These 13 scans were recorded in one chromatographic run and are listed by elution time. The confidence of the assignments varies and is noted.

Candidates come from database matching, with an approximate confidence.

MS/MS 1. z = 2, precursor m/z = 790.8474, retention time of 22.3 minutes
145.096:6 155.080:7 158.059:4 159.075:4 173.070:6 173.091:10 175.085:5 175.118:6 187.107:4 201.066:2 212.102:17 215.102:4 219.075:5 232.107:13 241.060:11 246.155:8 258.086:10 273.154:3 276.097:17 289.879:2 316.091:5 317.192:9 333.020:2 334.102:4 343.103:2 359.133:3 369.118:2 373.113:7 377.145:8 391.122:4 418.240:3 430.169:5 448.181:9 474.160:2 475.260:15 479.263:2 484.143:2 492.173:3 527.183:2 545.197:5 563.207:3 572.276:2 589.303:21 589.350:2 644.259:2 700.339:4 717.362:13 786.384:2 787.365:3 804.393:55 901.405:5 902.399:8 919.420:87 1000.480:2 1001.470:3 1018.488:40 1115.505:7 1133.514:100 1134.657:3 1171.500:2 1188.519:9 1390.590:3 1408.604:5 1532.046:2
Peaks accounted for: 175.12 (y_1), 246.16 (y_2), 317.19 (y_3), 418.24 (y_4), 475.26 (y_5), 589.30 (y_6), 717.36 (y_7), 804.39 (y_8), 919.42 (y_9), 1018.49 (y_10), 1133.51 (y_11), 1408.60 (y_13), 173.09 (b_2), 448.18 (b_4), 563.21 (b_5), 572.28 (y_6-NH3), 700.34 (y_7-NH3), 786.38 (y_8-H2O), 787.37 (y_8-NH3), 901.41 (y_9-H2O), 902.40 (y_9-NH3), 1000.48 (y_10-H2O), 1001.47 (y_10-NH3), 1115.51 (y_11-H2O), 1390.59 (y_13-H2O), 155.08 (b_2-H2O), 212.10 (b_3-H2O), 430.17 (b_4-H2O), 545.20 (b_5-H2O), 644.26 (b_6-H2O), 145.10 (a_2), 159.08 (internal-TG), 187.11 (internal-DV-CO), 215.10 (internal-DV), 276.10 (internal-GW[Dioxidation]), 334.10 (internal-W[Dioxidation]D), 359.13 (internal-TGW[Dioxidation]-H2O), 377.15 (internal-TGW[Dioxidation]), 391.12 (internal-GW[Dioxidation]D), 492.17 (internal-TGW[Dioxidation]D)
Possible peptides:
1) ATGW[Dioxidation]DVDSQNGTAAR | probable
Modifications: dioxidation on W4 | Calculated monoisotopic mass: 1579.6863 Da | Source protein: GldJ (gldJ, A5FJM9)

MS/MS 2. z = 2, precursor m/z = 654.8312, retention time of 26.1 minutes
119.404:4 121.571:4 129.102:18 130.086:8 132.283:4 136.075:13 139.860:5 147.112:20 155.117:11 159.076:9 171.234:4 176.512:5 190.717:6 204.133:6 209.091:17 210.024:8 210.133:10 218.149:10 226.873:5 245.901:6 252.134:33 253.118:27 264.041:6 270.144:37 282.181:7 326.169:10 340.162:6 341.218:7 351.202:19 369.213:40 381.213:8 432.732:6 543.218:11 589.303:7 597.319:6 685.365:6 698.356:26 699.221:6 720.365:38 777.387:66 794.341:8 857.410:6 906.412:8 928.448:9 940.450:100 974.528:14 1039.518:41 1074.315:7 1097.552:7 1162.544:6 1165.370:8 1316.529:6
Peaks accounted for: 147.11 (y_1), 218.15 (y_2), 381.21 (y_3), 720.37 (y_7), 777.39 (y_8), 940.45 (y_9), 1039.52 (y_10), 270.14 (b_2), 369.21 (b_3), 589.30 (b_5), 857.41 (b_8), 928.45 (b_9), 1162.54 (b_11), 129.10 (y_1-H2O), 130.09 (y_1-NH3), 252.13 (b_2-H2O), 253.12 (b_2-NH3), 351.20 (b_3-H2O), 341.22 (a_3), 340.16 (internal-PGNA), 136.08 (imm(Y))
Possible peptides:
1) [Delta:H(2)C(2)]-DKVYGPGNAYAK | probable
Modifications: an acetaldehyde adduct on the N-terminus | Calculated monoisotopic mass: 1307.6510 Da | Source protein: Outer membrane protein beta-barrel domain-containing protein (Fjoh_1517, A5FJR6)

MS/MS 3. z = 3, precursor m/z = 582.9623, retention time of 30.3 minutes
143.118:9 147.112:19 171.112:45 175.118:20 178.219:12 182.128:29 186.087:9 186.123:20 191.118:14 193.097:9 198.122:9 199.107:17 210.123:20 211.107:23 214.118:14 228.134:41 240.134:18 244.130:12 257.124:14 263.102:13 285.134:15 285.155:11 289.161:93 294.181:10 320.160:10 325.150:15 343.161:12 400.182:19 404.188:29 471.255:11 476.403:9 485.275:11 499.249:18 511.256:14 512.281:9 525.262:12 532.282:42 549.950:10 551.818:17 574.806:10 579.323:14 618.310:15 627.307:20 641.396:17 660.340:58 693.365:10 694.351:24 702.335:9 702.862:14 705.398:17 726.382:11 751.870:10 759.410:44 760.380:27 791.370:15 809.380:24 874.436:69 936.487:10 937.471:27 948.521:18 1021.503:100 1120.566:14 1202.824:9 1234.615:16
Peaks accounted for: 175.12 (y_1), 289.16 (y_2), 404.19 (y_3), 532.28 (y_4), 660.34 (y_5), 759.41 (y_6), 874.44 (y_7), 1021.50 (y_8), 511.26 (y_8(2+)), 1120.57 (y_9), 1234.62 (y_10), 702.86 (y_12(2+)), 760.38 (y_13(2+)), 549.95 (y_14(3+)), 228.13 (b_2), 343.16 (b_3), 400.18 (b_4), 627.31 (b_6), 726.38 (b_7), 694.35 (y_12-NH3(2+)), 751.87 (y_13-NH3(2+)), 210.12 (b_2-H2O), 211.11 (b_2-NH3), 325.15 (b_3-H2O), 143.12 (internal-GI-CO), 171.11 (internal-GI), 186.12 (internal-NV-CO), 214.12 (internal-NV), 244.13 (internal-KD), 263.10 (internal-FD), 285.16 (internal-GIN), 471.26 (internal-DVQK)
Possible peptides:
1) [Acetyl]-GKDGINVFDVQKDNR | probable
Modifications: acetylation on the N-terminus | Calculated monoisotopic mass: 1745.8697 Da | Source protein: Porin (Fjoh_1779, A5FJ03)

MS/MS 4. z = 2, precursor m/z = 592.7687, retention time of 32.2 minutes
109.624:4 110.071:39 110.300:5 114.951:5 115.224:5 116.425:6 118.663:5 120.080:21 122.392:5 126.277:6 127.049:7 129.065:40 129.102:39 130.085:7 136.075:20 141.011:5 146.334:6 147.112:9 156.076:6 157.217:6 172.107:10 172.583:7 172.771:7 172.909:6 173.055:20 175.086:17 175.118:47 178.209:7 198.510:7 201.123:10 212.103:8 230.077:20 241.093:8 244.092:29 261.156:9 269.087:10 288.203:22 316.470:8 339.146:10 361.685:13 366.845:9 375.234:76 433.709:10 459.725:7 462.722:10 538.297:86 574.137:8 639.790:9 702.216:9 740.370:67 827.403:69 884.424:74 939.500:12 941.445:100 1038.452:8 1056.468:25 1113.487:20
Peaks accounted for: 175.12 (y_1), 288.20 (y_2), 375.23 (y_3), 538.30 (y_4), 740.37 (y_5), 827.40 (y_6), 884.42 (y_7), 941.45 (y_8), 1056.47 (y_9), 1113.49 (y_10), 129.07 (b_2), 244.09 (b_3), 361.69 (y_5-H2O(2+)), 433.71 (y_7-H2O(2+)), 1038.45 (y_9-H2O), 173.06 (internal-GD), 201.12 (internal-SL), 230.08 (internal-GDG), 136.08 (imm(Y))
Possible peptides:
1) AGDGGSW[Oxidation]YSLR | probable
Modifications: oxidation on W7 | Calculated monoisotopic mass: 1183.5258 Da | Source protein: TonB-dependent siderophore receptor (Fjoh_4221, A5FC34)

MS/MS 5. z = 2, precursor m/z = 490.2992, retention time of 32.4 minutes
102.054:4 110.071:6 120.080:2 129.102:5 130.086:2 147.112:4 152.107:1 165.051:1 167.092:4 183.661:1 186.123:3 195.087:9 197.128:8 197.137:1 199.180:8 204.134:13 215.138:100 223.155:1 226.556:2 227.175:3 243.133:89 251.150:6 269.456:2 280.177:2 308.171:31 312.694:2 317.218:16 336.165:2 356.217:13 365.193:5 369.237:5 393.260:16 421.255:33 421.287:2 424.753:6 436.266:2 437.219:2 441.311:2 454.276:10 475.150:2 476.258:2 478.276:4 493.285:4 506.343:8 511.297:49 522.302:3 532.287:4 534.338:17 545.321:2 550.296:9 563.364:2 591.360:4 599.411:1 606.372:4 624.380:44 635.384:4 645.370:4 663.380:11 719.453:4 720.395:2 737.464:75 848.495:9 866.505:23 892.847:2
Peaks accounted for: 147.11 (y_1), 204.13 (y_2), 317.22 (y_3), 454.28 (y_4), 511.30 (y_5), 624.38 (y_6), 312.69 (y_6(2+)), 737.46 (y_7), 369.24 (y_7(2+)), 866.51 (y_8), 243.13 (b_2), 356.22 (b_3), 663.38 (b_6), 129.10 (y_1-H2O), 130.09 (y_1-NH3), 186.12 (y_2-H2O), 436.27 (y_4-H2O), 848.50 (y_8-H2O), 424.75 (y_8-H2O(2+)), 645.37 (b_6-H2O), 215.14 (a_2), 635.38 (a_6), 167.09 (internal-GH-CO), 195.09 (internal-GH), 199.18 (internal-LL-CO), 223.16 (internal-HI-CO), 227.18 (internal-LL), 251.15 (internal-HI), 308.17 (internal-LGH), 365.19 (internal-GHIG), 421.26 (internal-LLGH), 102.05 (imm(E)), 110.07 (imm(H))
Possible peptides:
1) LELLGHIGK | secure
Modifications: none | Calculated monoisotopic mass: 978.5862 Da | Source protein: Peptidyl-prolyl cis-trans isomerase (Fjoh_3911, A5FCZ3) | Peptide ends: one end was not made by the enzyme

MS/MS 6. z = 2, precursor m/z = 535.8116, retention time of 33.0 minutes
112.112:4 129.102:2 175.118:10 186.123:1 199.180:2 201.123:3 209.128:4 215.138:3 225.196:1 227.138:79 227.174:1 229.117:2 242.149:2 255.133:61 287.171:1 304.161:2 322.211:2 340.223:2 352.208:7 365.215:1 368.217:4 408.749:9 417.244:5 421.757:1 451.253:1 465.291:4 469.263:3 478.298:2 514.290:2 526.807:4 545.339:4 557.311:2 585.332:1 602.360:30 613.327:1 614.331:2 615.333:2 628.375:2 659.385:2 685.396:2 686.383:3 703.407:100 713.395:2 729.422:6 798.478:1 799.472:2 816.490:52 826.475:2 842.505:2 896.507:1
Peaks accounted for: 175.12 (y_1), 304.16 (y_2), 417.24 (y_3), 545.34 (y_4), 602.36 (y_5), 703.41 (y_6), 352.21 (y_6(2+)), 816.49 (y_7), 408.75 (y_7(2+)), 465.29 (y_8(2+)), 255.13 (b_2), 368.22 (b_3), 469.26 (b_4), 896.51 (b_8), 585.33 (y_5-NH3), 685.40 (y_6-H2O), 686.38 (y_6-NH3), 798.48 (y_7-H2O), 799.47 (y_7-NH3), 451.25 (b_4-H2O), 227.14 (a_2), 340.22 (a_3), 526.81 (prec-H2O(2+)), 186.12 (internal-GK), 199.18 (internal-LI-CO), 215.14 (internal-IT), 227.17 (internal-LI), 287.17 (internal-TGK)
Possible peptides:
1) [Delta:H(2)C(2)]-DLITGKIER | favoured

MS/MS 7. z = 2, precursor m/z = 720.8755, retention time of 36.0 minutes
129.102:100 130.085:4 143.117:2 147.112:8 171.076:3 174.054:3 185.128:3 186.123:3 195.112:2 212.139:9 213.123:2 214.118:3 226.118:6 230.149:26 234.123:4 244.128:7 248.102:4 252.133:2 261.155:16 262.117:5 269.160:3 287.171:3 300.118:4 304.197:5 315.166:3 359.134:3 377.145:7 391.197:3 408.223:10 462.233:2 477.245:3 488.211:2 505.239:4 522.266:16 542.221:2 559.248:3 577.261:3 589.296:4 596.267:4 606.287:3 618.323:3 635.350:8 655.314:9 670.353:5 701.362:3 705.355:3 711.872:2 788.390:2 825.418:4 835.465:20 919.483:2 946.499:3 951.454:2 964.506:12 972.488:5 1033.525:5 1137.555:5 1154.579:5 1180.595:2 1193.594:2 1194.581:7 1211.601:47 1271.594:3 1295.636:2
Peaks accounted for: 147.11 (y_1), 261.16 (y_2), 408.22 (y_3), 522.27 (y_4), 635.35 (y_5), 835.47 (y_7), 964.51 (y_8), 1154.58 (y_9), 1211.60 (y_10), 670.35 (y_11(2+)), 230.15 (b_2), 287.17 (b_3), 477.25 (b_4), 606.29 (b_5), 919.48 (b_8), 1033.53 (b_9), 1180.60 (b_10), 129.10 (y_1-H2O), 130.09 (y_1-NH3), 244.13 (y_2-NH3), 391.20 (y_3-NH3), 505.24 (y_4-NH3), 618.32 (y_5-NH3), 705.36 (y_6-NH3), 946.50 (y_8-H2O), 1137.56 (y_9-NH3), 1193.59 (y_10-H2O), 1194.58 (y_10-NH3), 212.14 (b_2-H2O), 213.12 (b_2-NH3), 269.16 (b_3-H2O), 701.36 (b_6-H2O), 788.39 (b_7-H2O), 711.87 (prec-H2O(2+)), 186.12 (internal-KG), 234.12 (internal-NF-CO), 248.10 (internal-GW[Trp->Kynurenin]), 262.12 (internal-NF), 315.17 (internal-SLN), 359.13 (internal-GW[Trp->Kynurenin]E-H2O), 377.15 (internal-GW[Trp->Kynurenin]E), 462.23 (internal-SLNF)
Possible peptides:
1) TKGW[Trp->Kynurenin]ELSLNFNK | probable
Modifications: oxidation to kynurenine on W4 | Calculated monoisotopic mass: 1439.7409 Da | Source protein: SusC-like TonB-dependent receptor (Fjoh_4814, A5FAF5)

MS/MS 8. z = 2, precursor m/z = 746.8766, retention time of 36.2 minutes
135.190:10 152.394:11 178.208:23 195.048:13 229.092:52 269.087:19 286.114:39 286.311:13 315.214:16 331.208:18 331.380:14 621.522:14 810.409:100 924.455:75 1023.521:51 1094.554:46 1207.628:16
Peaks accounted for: 331.21 (y_3), 810.41 (y_8), 924.46 (y_9), 1023.52 (y_10), 1094.55 (y_11), 1207.63 (y_12), 229.09 (b_2), 286.11 (b_3), 269.09 (b_3-NH3)
Possible peptides:
1) NNGLAVNPAVN[Ammonia-loss]DVGR | favoured

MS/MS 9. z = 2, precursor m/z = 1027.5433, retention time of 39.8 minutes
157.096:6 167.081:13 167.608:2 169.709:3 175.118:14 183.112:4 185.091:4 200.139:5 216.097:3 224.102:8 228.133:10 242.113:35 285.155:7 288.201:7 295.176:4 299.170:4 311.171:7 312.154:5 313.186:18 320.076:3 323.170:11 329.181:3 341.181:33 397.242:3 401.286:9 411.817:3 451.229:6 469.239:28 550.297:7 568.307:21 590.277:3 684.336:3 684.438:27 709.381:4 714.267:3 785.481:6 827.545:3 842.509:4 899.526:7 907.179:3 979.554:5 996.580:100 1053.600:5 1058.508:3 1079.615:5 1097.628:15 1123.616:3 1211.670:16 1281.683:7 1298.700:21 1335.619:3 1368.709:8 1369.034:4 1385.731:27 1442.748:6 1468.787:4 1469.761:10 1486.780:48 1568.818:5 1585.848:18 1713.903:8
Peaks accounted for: 175.12 (y_1), 288.20 (y_2), 401.29 (y_3), 684.44 (y_6), 785.48 (y_7), 842.51 (y_8), 899.53 (y_9), 996.58 (y_10), 1097.63 (y_11), 1211.67 (y_12), 1298.70 (y_13), 1385.73 (y_14), 1486.78 (y_15), 1585.85 (y_16), 1713.90 (y_17), 185.09 (b_2), 242.11 (b_3), 341.18 (b_4), 469.24 (b_5), 568.31 (b_6), 1058.51 (b_11), 979.55 (y_10-NH3), 1079.62 (y_11-H2O), 1281.68 (y_13-NH3), 1368.71 (y_14-NH3), 1469.76 (y_15-NH3), 1568.82 (y_16-NH3), 167.08 (b_2-H2O), 224.10 (b_3-H2O), 323.17 (b_4-H2O), 451.23 (b_5-H2O), 550.30 (b_6-H2O), 157.10 (a_2), 313.19 (a_4), 200.14 (internal-VQ-CO), 216.10 (internal-NT), 228.13 (internal-VQ), 285.16 (internal-GVQ), 311.17 (internal-QVT-H2O), 329.18 (internal-QVT), 397.24 (internal-PSVI)
Possible peptides:
1) [Acetyl]-AAGVQVTSSNTPGGTPSVIIR | favoured

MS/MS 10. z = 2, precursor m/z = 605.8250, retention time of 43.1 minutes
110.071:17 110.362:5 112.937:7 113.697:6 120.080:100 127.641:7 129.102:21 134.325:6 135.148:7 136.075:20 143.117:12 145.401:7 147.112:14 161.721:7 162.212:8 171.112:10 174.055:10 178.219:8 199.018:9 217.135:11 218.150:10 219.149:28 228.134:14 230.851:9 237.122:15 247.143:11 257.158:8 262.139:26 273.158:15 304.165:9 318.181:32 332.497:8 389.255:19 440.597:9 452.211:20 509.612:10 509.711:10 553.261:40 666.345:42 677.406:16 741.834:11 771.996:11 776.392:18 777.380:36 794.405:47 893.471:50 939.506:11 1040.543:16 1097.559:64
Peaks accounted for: 147.11 (y_1), 262.14 (y_2), 452.21 (y_3), 553.26 (y_4), 666.35 (y_5), 794.41 (y_6), 893.47 (y_7), 1040.54 (y_8), 1097.56 (y_9), 171.11 (b_2), 318.18 (b_3), 129.10 (y_1-H2O), 776.39 (y_6-H2O), 777.38 (y_6-NH3), 143.12 (a_2), 219.15 (internal-FV-CO), 228.13 (internal-VQ), 247.14 (internal-FV), 304.17 (internal-GFV), 120.08 (imm(F))
Possible peptides:
1) IGFVQLTW[Trp->Kynurenin]DK | probable
Modifications: oxidation to kynurenine on W8 | Calculated monoisotopic mass: 1209.6394 Da | Source protein: TonB-dependent receptor, plug (Fjoh_0928, A5FLE9)

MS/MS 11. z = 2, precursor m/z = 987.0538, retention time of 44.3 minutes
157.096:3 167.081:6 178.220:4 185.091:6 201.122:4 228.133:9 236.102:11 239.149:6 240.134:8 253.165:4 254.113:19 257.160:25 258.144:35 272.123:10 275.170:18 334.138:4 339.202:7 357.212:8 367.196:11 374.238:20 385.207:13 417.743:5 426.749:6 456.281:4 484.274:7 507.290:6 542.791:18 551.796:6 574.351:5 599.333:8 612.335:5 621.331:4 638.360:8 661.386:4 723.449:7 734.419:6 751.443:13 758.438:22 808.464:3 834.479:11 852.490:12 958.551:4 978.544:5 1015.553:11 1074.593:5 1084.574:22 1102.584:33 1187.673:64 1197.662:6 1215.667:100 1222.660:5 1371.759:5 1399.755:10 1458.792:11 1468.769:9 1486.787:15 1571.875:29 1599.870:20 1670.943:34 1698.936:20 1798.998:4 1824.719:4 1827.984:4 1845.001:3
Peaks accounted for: 275.17 (y_2), 374.24 (y_3), 574.35 (y_5), 661.39 (y_6), 758.44 (y_7), 958.55 (y_9), 1222.66 (y_11), 638.36 (b_5), 751.44 (b_6), 852.49 (b_7), 1015.55 (b_8), 1102.58 (b_9), 551.80 (b_9(2+)), 1215.67 (b_10), 1399.76 (b_12), 1486.79 (b_13), 1599.87 (b_14), 1698.94 (b_15), 257.16 (y_2-H2O), 258.14 (y_2-NH3), 357.21 (y_3-NH3), 507.29 (b_4-NH3), 621.33 (b_5-NH3), 734.42 (b_6-NH3), 834.48 (b_7-H2O), 1084.57 (b_9-H2O), 542.79 (b_9-H2O(2+)), 1197.66 (b_10-H2O), 599.33 (b_10-H2O(2+)), 1468.77 (b_13-H2O), 723.45 (a_6), 1074.59 (a_9), 1187.67 (a_10), 1371.76 (a_12), 1458.79 (a_13), 1571.88 (a_14), 1670.94 (a_15), 978.54 (prec-NH3(2+)), 157.10 (internal-PS-CO), 167.08 (internal-PS-H2O), 185.09 (internal-PS), 201.12 (internal-SL), 228.13 (internal-NI), 254.11 (internal-PSS-H2O), 272.12 (internal-PSS), 385.21 (internal-SLPS), 484.27 (internal-PSSLV), 612.34 (internal-PSSLVQ)
Possible peptides:
1) [Delta:H(2)C(2)]-LREVNITYSLPSSLVQK | uncertain

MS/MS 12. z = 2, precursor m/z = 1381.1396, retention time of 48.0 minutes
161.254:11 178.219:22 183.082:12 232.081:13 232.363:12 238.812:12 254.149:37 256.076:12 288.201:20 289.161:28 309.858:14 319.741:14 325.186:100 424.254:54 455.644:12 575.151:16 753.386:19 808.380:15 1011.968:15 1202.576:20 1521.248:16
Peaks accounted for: 289.16 (y_3), 753.39 (y_7), 1202.58 (y_11), 254.15 (b_2), 325.19 (b_3), 424.25 (b_4)
Possible peptides:
1) [Delta:H(2)C(2)]-INAVMPDGTAVTTM[Oxidation]DAQSYYTTVGGR | outside chance
2) [Delta:H(2)C(2)]-INAVM[Oxidation]PDGTAVTTMDAQSYYTTVGGR | outside chance

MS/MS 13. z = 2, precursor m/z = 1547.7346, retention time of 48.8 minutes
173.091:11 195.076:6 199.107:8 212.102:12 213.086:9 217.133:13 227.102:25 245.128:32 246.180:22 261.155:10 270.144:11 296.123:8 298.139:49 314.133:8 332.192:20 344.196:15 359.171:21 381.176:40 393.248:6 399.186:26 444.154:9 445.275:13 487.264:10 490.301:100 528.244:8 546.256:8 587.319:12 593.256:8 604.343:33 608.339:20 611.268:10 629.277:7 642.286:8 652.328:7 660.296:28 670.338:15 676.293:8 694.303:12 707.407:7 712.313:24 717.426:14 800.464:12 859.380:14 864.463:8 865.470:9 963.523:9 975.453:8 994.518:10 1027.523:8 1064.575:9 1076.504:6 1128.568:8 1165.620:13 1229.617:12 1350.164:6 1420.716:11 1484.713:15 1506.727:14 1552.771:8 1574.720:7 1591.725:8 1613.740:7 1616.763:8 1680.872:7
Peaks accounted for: 261.16 (y_2), 332.19 (y_3), 445.28 (y_4), 608.34 (y_5), 707.41 (y_6), 865.47 (y_8), 994.52 (y_9), 173.09 (b_2), 670.34 (b_7), 652.33 (b_7-H2O)
Possible peptides:
1) TALDPATPAC[Carbamidomethyl]DLQQAC[Carbamidomethyl]DTGIESAVYIANK selected as M+1 | probable
Modifications: carbamidomethylation on C10 and carbamidomethylation on C16 | Calculated monoisotopic mass: 3092.4431 Da | Source protein: 3-ketoacyl-CoA thiolase (Fjoh_3321, A5FEN3)

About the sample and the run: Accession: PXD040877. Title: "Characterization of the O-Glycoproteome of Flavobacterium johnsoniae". Derived from Flavobacterium johnsoniae UW101. The sample: strain: UW101; extract: SDS-PAGE gel bands, trypsin digest. Proteins were cut into peptides with trypsin. The instrument was Orbitrap Fusion Lumos.